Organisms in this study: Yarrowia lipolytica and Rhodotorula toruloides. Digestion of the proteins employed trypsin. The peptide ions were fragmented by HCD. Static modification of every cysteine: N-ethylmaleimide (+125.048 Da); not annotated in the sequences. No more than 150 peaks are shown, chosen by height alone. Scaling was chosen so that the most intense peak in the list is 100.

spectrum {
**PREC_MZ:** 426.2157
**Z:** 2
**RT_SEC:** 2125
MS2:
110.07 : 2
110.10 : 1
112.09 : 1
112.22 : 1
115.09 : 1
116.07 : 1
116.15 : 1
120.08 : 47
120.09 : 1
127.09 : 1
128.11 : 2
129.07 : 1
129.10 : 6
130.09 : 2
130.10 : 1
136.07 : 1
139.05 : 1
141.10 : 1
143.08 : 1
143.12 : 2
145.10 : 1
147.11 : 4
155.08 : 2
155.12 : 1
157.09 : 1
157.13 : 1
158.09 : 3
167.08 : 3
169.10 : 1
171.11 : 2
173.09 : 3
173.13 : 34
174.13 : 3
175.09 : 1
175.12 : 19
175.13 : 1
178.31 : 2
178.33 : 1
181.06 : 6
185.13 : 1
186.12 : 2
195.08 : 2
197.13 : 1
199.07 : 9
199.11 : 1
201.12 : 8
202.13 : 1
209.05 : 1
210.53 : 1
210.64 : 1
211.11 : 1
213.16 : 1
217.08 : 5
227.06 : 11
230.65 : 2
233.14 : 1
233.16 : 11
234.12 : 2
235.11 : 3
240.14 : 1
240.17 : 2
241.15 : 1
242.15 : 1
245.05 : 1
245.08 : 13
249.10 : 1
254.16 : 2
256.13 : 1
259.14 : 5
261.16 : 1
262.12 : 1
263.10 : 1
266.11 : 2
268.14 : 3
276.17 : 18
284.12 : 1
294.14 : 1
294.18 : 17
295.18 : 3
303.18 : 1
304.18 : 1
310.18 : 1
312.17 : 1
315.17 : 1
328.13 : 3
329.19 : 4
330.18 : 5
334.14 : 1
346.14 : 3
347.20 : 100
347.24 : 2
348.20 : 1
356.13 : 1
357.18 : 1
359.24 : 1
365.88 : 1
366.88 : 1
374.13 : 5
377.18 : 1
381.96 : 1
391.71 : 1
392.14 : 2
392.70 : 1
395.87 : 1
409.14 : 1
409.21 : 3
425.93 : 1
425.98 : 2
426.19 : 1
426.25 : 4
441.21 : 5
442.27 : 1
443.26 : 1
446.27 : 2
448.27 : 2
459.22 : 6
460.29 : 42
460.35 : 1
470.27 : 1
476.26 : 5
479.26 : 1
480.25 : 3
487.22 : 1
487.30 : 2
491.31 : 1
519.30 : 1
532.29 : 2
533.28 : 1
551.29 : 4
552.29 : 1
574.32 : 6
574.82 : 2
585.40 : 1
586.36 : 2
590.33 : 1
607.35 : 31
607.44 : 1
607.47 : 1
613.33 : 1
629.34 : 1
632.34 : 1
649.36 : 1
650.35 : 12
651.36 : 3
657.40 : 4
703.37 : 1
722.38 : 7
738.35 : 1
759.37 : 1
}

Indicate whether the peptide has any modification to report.
Nope.

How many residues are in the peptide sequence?
The peptide is 7 residues long.

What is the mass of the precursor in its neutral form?
First m/z − 1.00728, then × 2: 850.417 Da.

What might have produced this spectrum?
EDFIATR
Posterior probability: 0.99

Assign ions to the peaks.
112.09 [immonium R-NH3] | 120.08 [immonium F] | 145.10 [internal-AT-CO] | 155.08 [internal-AT-H2O] | 157.13 [internal-IA-CO] | 158.09 [y1-NH3] | 173.09 [internal-AT] | 175.12 [y1] | 185.13 [internal-IA] | 217.08 [a2] | 227.06 [b2-H2O] | 230.65 [y4++] | 233.16 [internal-FI-CO] | 235.11 [internal-DF-CO] | 245.08 [b2] | 259.14 [y2-NH3] | 261.16 [internal-FI] | 263.10 [internal-DF] | 276.17 [y2] | 329.19 [y3-H2O] | 330.18 [y3-NH3] | 347.20 [y3] | 348.20 [y3 isotope] | 374.13 [b3-H2O] | 392.14 [b3] | 442.27 [y4-H2O] | 443.26 [y4-NH3] | 460.29 [y4] | 590.33 [y5-NH3] | 607.35 [y5] | 722.38 [y6]

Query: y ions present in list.
y1, y2, y3, y4, y5 and y6.

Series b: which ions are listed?
b2 and b3.

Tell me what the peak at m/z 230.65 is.
Peak at m/z 230.65, assigned y4++: the last 4 residues (IATR), charge 2+.